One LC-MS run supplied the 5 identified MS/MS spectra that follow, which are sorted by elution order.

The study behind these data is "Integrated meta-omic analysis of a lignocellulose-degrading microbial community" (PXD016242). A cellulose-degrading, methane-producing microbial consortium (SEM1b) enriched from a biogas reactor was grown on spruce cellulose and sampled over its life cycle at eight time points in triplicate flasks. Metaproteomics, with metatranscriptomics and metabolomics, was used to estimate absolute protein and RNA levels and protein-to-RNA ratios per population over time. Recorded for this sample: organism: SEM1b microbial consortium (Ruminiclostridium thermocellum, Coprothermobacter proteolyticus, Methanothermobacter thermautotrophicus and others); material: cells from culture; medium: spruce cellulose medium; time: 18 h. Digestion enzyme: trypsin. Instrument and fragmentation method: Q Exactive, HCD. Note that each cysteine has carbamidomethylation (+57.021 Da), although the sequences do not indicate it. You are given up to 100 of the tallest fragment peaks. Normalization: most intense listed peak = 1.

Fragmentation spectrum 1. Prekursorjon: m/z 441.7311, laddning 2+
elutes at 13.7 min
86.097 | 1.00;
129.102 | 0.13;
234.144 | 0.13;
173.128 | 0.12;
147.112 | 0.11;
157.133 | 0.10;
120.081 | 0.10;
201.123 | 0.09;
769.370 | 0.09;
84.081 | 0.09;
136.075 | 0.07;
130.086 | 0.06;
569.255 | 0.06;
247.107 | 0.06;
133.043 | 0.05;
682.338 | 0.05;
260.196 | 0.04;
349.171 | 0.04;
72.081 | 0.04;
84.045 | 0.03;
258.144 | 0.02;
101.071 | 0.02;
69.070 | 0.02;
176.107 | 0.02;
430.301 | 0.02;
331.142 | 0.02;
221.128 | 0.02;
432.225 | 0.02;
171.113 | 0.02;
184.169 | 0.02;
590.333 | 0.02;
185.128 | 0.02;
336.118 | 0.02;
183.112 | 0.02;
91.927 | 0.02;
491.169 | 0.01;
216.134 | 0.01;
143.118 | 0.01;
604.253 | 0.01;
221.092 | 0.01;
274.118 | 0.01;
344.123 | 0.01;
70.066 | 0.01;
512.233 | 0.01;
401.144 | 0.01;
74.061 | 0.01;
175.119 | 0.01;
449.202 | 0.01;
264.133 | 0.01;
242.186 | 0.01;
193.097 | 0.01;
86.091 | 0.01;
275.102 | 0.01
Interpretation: ISLGYDSK - 99%
Error: -2.0 ppm | Protein: Aspartokinase (lysC, L7VND7) | Order not fixed by the main ion series: none
Ion assignments: imm. K-NH3 at 84.08 | imm. L/I at 86.10 | y1-H2O+ at 129.10 | y1-NH3+ at 130.09 | imm. Y at 136.08 | int LG-CO at 143.12 | y1+ at 147.11 | int LG at 171.11 | a2+ at 173.13 | b2-H2O+ at 183.11 | int GY-CO at 193.10 | b2+ at 201.12 | y2-H2O+ at 216.13 | int GY at 221.09 | y2+ at 234.14 | int SLG at 258.14 | int GYD at 336.12 | y3+ at 349.17 | int LGYD at 449.20 | y4+ at 512.23 | y5+ at 569.26 | y6+ at 682.34 | y7+ at 769.37

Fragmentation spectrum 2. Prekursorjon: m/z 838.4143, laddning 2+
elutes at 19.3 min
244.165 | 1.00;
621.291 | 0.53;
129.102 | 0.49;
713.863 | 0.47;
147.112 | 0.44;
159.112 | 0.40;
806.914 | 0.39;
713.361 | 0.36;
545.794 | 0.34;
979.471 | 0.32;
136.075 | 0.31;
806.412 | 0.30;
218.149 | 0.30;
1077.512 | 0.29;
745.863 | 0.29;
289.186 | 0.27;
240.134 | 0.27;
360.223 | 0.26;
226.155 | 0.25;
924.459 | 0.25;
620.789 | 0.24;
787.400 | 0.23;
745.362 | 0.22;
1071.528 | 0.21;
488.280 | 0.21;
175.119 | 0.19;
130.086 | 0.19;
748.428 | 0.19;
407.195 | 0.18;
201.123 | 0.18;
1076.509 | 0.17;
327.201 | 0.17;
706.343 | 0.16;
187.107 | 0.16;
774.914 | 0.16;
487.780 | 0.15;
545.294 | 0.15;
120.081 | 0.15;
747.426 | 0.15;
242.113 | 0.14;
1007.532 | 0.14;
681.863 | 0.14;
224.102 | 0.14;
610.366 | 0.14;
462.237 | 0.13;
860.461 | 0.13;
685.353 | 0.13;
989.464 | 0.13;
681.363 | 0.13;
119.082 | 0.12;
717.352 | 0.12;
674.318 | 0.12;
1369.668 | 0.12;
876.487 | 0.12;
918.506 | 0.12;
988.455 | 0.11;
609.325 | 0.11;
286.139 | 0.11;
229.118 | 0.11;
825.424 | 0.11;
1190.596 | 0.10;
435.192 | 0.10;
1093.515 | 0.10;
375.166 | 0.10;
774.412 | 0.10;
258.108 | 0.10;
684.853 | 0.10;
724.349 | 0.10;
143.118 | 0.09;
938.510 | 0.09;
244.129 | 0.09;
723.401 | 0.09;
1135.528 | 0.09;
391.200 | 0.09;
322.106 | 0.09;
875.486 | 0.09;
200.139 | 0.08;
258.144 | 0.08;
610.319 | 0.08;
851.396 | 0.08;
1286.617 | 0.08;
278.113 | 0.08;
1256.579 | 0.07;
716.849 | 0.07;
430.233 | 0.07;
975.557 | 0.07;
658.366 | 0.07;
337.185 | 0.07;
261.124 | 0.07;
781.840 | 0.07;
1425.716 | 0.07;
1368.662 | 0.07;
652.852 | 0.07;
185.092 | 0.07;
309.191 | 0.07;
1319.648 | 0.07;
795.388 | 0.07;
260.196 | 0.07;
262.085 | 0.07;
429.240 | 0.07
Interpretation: SVGPSLFHLM[+15.9949]EAM[+15.9949]PK - 99%
Error: +1.8 ppm | Protein: Glutamate--tRNA ligase (gltX, B5Y7R0) | Order not fixed by the main ion series: S1-V2, P4-L6, M10-E11
Ion assignments: imm. F at 120.08 | y1-H2O+ at 129.10 | y1-NH3+ at 130.09 | y1+ at 147.11 | a2+ at 159.11 | b2+ at 187.11 | int GPS-H2O at 224.10 | y2-H2O+ at 226.16 | int GPS at 242.11 | b3+ at 244.13 | y2+ at 244.17 | y3-CH4SO+ at 327.20 | y3+ at 391.20 | y4+ at 462.24 | y6-CH4SO+ at 674.32 | y12-CH4SO++ at 684.85 | y12-CH4SO++ 13C at 685.35 | y13-CH4SO++ at 713.36 | y13-CH4SO++ 13C at 713.86 | y12++ at 716.85 | y12++ 13C at 717.35 | y13++ at 745.36 | y13++ 13C at 745.86 | y7-CH4SO+ at 787.40 | prec-CH4SO++ at 806.41 | prec-CH4SO++ 13C at 806.91 | b8+ at 825.42 | y7+ at 851.40 | y8-CH4SO+ at 924.46 | b9+ at 938.51 | y8+ at 988.46 | y8+ 13C at 989.46 | y9-CH4SO+ at 1071.53 | y9+ at 1135.53 | b13-CH4SO+ at 1368.66 | y13-CH4SO+ at 1425.72

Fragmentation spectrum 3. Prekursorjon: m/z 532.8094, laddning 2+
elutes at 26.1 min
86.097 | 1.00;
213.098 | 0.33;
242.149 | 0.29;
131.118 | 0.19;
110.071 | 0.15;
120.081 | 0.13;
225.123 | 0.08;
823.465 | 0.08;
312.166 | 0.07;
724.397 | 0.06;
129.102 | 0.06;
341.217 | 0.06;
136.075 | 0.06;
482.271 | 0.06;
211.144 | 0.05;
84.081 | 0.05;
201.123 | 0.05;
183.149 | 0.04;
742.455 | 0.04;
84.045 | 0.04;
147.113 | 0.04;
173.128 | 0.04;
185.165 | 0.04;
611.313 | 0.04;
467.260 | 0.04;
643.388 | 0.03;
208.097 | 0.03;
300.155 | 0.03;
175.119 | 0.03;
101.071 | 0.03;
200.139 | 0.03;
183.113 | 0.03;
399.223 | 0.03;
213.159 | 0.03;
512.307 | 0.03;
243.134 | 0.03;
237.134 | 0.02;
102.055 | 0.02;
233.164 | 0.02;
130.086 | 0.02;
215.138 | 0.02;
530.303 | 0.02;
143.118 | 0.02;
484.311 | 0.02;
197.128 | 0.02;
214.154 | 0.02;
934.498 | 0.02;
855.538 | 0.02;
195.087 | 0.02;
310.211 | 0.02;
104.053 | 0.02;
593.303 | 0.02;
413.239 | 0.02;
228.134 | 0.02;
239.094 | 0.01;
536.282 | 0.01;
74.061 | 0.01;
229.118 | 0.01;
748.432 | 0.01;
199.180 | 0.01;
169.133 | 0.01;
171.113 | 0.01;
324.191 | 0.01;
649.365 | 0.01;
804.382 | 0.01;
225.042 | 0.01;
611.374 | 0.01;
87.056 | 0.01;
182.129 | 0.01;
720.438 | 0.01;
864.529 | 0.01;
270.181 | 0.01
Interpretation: IQVLEGLVHG - 99%
Error: +1.6 ppm | Protein: ABC-type multidrug/protein/lipid transport system, ATPase component (mdlB, B5Y9G9) | Order not fixed by the main ion series: I1-Q2, G6-L7, H9-G10
Ion assignments: imm. E-H2O at 84.05 | imm. L/I at 86.10 | imm. Q at 101.07 | imm. E at 102.06 | imm. H at 110.07 | int GL-CO at 143.12 | int GL at 171.11 | int VL-CO at 185.17 | y2-H2O+ at 195.09 | int QV-CO at 200.14 | y2+ at 213.10 | int VL at 213.16 | a2+ at 214.15 | int LE-CO at 215.14 | b2-NH3+ at 225.12 | int QV at 228.13 | int VH at 237.13 | b2+ at 242.15 | int LE at 243.13 | int GLV at 270.18 | int LEG at 300.16 | y3+ at 312.17 | b3-NH3+ at 324.19 | b3+ at 341.22 | int VLEG at 399.22 | int LEGL at 413.24 | y9-H2O++ at 467.26 | y5+ at 482.27 | y6-H2O+ at 593.30 | y6+ at 611.31 | y7+ at 724.40 | y8+ at 823.47 | y9-NH3+ at 934.50
Probable second peptide in the scan: LPIVLAAVNR/2 at m/z 533.34, with y1+ at 175.12 | b2+ at 211.14 | y5+ at 530.30 | y6+ at 643.39 | y7+ at 742.46 | y8+ at 855.54

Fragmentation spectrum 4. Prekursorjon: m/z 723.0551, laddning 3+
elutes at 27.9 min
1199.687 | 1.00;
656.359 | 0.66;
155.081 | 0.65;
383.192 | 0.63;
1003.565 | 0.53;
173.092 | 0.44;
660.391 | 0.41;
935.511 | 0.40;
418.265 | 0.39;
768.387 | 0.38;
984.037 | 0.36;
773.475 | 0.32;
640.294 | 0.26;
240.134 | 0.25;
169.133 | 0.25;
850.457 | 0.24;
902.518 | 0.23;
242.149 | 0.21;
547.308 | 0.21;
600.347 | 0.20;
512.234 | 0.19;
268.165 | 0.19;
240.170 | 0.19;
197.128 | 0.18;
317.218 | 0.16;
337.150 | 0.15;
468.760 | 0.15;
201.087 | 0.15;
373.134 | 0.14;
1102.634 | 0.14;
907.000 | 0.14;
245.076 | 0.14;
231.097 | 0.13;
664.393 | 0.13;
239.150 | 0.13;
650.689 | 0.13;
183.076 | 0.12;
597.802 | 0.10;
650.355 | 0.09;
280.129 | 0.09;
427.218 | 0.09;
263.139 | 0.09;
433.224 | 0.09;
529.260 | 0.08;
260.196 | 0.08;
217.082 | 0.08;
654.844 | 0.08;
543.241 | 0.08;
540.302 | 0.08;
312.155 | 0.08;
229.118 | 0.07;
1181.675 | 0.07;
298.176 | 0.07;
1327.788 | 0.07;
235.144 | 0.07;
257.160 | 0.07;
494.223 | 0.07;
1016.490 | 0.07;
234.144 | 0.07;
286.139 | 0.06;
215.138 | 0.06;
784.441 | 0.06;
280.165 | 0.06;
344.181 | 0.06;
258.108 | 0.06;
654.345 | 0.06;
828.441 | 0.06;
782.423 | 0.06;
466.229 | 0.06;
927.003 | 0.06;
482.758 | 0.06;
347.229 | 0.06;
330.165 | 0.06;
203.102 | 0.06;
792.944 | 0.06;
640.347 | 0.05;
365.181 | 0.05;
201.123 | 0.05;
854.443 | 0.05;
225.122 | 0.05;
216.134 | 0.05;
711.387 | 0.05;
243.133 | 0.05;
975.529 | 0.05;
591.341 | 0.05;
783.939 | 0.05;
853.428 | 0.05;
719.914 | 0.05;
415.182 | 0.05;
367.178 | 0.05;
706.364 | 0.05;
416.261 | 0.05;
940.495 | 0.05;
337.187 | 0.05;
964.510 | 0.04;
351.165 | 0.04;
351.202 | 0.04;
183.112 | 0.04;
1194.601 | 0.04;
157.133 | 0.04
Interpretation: EAPGLDEQKPVTEILETGIK - 99%
Error: +0.7 ppm | Protein: ATP synthase subunit beta (atpD, A3DIM9) | Order not fixed by the main ion series: E1-A2, E7-Q8, I19-K20
Ion assignments: int PG at 155.08 | int PV-CO at 169.13 | a2+ at 173.09 | b2-H2O+ at 183.08 | int PV at 197.13 | b2+ at 201.09 | y4-NH3++ at 201.12 | int TE-CO at 203.10 | int EI-CO at 215.14 | int DE-CO at 217.08 | int EI-H2O at 225.12 | int LD at 229.12 | int TE at 231.10 | int EI at 243.13 | int DE at 245.08 | int QK at 257.16 | int EQ at 258.11 | y2+ at 260.20 | int PGL at 268.17 | b3-H2O+ at 280.13 | int PVT-H2O at 280.17 | int GLD at 286.14 | int PVT at 298.18 | int VTE-H2O at 312.16 | y3+ at 317.22 | int VTE at 330.17 | b4-H2O+ at 337.15 | int TEI at 344.18 | int DEQ at 373.13 | int PGLD at 383.19 | int GLDE at 415.18 | y4+ at 418.27 | int PVTE at 427.22 | int PGLDE at 512.23 | int PVTEI at 540.30 | y5+ at 547.31 | y11-H2O++ at 591.34 | y11++ at 600.35 | int PGLDEQ at 640.29 | y18+++ at 656.36 | y6+ at 660.39 | y12++ at 664.39 | y13-NH3++ at 719.91 | y7+ at 773.48 | y14-H2O++ at 783.94 | y14-H2O++ 13C at 784.44 | y14++ at 792.94 | y15++ at 850.46 | y8+ at 902.52 | y16++ at 907.00 | y17-NH3++ at 927.00 | y17++ at 935.51 | y18-NH3++ at 975.53 | y18++ at 984.04 | y9+ at 1003.57 | y10+ at 1102.63 | y11-H2O+ at 1181.68 | y11+ at 1199.69 | y12+ at 1327.79

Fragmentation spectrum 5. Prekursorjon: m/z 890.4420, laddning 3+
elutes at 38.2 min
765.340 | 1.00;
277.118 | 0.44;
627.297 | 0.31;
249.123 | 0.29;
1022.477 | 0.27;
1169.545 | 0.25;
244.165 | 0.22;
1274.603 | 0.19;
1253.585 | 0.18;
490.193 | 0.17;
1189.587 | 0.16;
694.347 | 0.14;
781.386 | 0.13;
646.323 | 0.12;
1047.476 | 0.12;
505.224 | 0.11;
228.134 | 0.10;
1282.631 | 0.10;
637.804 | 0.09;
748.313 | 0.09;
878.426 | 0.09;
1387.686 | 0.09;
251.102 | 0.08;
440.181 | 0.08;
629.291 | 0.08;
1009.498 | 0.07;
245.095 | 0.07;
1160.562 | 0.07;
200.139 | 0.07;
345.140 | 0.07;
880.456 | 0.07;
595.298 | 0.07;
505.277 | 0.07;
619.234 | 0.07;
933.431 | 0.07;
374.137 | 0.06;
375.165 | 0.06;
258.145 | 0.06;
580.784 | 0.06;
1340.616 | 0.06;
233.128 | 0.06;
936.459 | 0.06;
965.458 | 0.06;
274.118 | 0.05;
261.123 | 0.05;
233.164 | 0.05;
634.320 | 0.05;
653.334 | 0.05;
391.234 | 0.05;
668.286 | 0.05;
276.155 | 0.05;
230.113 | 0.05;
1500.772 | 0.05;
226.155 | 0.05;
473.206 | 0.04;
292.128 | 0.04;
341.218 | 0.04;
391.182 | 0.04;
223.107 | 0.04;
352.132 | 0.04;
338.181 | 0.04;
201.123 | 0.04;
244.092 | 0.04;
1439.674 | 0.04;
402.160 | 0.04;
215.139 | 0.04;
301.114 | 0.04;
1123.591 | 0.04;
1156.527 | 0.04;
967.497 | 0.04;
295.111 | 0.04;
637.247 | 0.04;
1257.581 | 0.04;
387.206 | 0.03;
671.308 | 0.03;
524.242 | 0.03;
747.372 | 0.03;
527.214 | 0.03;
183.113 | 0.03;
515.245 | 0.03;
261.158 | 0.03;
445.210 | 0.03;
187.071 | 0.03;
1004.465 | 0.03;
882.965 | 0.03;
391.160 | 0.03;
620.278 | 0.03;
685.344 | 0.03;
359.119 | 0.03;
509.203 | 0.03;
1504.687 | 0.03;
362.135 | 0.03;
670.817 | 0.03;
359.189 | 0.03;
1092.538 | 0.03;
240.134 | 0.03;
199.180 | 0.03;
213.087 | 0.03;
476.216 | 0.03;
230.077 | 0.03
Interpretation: KMSEGITGENLNILFGSIPYNDEK - 99%
Error: -0.5 ppm | Protein: M18 family aminopeptidase (Cthe_0726, A3DDD2) | Order not fixed by the main ion series: K1-E4, G5-I6, G8-E9, E23-K24
Ion assignments: int SI-H2O at 183.11 | int EG at 187.07 | int NL-CO at 200.14 | int SI at 201.12 | int IT at 215.14 | int NL at 228.13 | int ND at 230.08 | int PY-CO at 233.13 | int LF-CO at 233.16 | int EN at 244.09 | y2-H2O+ at 258.15 | int PY at 261.12 | int LF at 261.16 | int FGS-H2O at 274.12 | y2+ at 276.16 | int FGS at 292.13 | int GEN at 301.11 | int LNI at 341.22 | int NDE at 359.12 | int PYN at 375.17 | y3+ at 391.18 | int TGEN at 402.16 | b4+ at 476.22 | int PYND at 490.19 | y4+ at 505.22 | b10++ at 524.24 | b11++ at 580.78 | int PYNDE at 619.23 | b6-NH3+ at 629.29 | b12++ at 637.80 | b6+ at 646.32 | y5+ at 668.29 | b13-H2O++ at 685.34 | b13++ at 694.35 | b7+ at 747.37 | y6-NH3+ at 748.31 | y6+ at 765.34 | y7+ at 878.43 | b9+ at 933.43 | y8+ at 965.46 | y9-H2O+ at 1004.47 | y9+ at 1022.48 | b10+ at 1047.48 | b11+ at 1160.56 | y10+ at 1169.55 | b23-NH3++ at 1253.59 | b12-NH3+ at 1257.58 | b12+ at 1274.60 | y11+ at 1282.63 | b13+ at 1387.69 | b14+ at 1500.77